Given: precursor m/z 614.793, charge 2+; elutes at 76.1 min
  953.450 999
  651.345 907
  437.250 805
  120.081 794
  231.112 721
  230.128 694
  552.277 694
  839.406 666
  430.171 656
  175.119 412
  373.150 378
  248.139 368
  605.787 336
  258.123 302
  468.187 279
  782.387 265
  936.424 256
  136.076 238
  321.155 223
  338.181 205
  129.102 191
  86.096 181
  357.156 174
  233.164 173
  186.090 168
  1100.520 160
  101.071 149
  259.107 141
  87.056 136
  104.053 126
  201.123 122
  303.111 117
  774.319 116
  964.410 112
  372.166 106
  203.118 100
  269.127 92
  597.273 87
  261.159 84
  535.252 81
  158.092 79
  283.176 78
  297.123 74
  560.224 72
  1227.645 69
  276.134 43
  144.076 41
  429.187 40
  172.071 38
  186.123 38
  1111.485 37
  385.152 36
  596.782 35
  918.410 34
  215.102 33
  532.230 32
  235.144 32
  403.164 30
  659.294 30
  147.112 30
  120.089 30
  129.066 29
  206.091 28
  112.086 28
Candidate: QFNGMVDVYR
Match confidence: high
Next best: nothing close
Mods: none | Formula: C54H81N15O16S | Calculated mass: 1227.5706 Da | Share of listed intensity explained: 73% | Cleavages seen: 9 of 9 | Species: Mytilus edulis | Order not shown by the fragments: none
Fragment annotation:
| m/z | ion |
|---|---|
| 175.119 | y1 |
| 338.181 | y2 |
| 437.250 | y3 |
| 552.277 | y4 |
| 651.345 | y5 |
| 782.387 | y6 |
| 839.406 | y7 |
| 953.450 | y8 |
| 1100.520 | y9 |
| 276.134 | b2 |
| 158.092 | y1-NH3 |
| 321.155 | y2-NH3 |
| 535.252 | y4-NH3 |
| 936.424 | y8-NH3 |
| 258.123 | b2-H2O |
| 259.107 | b2-NH3 |
| 372.166 | b3-H2O |
| 373.150 | b3-NH3 |
| 429.187 | b4-H2O |
| 430.171 | b4-NH3 |
| 560.224 | b5-H2O |
| 659.294 | b6-H2O |
| 774.319 | b7-H2O |
| 101.071 | a1 |
| 248.139 | a2 |
| 605.787 | precursor-H2O^2+ |
| 144.076 | int NG-CO |
| 172.071 | int NG |
| 215.102 | int VD |
| 303.111 | int NGM |
| 403.164 | int GMVD |
| 87.056 | N immonium |
| 104.053 | M immonium |
| 112.086 | R-NH3 immonium |
| 120.081 | F immonium |
| 136.076 | Y immonium |

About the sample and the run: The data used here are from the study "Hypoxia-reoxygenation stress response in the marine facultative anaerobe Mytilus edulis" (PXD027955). Source species: Mytilus edulis. The sample: material: digestive gland mitochondria; extract: phosphoprotein enrichment; treatment: hypoxia-reoxygenation (10 min anoxia, 15 min reoxygenation). Proteins were proteolysed with trypsin. The instrument used was Q Exactive.